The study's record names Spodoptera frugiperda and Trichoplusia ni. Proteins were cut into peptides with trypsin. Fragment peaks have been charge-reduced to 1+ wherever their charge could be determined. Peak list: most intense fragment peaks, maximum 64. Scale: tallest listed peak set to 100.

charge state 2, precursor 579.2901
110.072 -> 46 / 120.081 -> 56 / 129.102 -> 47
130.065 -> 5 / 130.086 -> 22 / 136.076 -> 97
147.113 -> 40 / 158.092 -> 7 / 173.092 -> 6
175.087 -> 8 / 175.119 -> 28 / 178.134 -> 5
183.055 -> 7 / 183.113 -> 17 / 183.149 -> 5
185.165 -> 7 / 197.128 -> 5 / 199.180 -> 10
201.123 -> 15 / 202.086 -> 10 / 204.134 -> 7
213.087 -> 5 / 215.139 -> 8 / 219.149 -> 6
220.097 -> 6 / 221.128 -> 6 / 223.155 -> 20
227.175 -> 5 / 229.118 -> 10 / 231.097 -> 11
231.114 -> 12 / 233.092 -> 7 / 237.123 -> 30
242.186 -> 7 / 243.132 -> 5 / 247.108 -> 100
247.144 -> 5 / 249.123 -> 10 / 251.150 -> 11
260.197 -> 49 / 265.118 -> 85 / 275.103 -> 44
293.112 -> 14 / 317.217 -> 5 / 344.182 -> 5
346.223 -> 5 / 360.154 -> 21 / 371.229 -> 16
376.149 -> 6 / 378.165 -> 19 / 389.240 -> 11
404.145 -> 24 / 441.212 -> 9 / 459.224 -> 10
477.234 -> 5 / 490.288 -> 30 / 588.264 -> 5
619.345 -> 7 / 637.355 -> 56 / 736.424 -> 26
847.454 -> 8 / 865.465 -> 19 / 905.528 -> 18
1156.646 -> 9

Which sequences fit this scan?
EYEVFTELK
Assignment confidence: firm

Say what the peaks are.
imm. F 120.081 | y1-H2O+ 129.102 | y1-NH3+ 130.086 | imm. Y 136.076 | y1+ 147.113 | EV-CO internal 201.123 | TE-H2O internal 213.087 | EL-CO internal 215.139 | VF-CO internal 219.149 | FT-CO internal 221.128 | EV internal 229.118 | TE internal 231.097 | FT-H2O internal 231.114 | y2-H2O+ 242.186 | EL internal 243.132 | VF internal 247.144 | FT internal 249.123 | y2+ 260.197 | a2+ 265.118 | b2-H2O+ 275.103 | b2+ 293.112 | TEL internal 344.182 | FTE-H2O internal 360.154 | y3-H2O+ 371.229 | FTE internal 378.165 | y3+ 389.240 | b3-H2O+ 404.145 | EVFT internal 477.234 | y4+ 490.288 | y5-H2O+ 619.345 | y5+ 637.355 | y6+ 736.424 | y7-H2O+ 847.454 | y7+ 865.465

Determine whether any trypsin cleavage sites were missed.
The peptide contains none.

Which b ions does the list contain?
b2.

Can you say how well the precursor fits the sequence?
+0.4 ppm, based on a calculated m/z of 579.2899.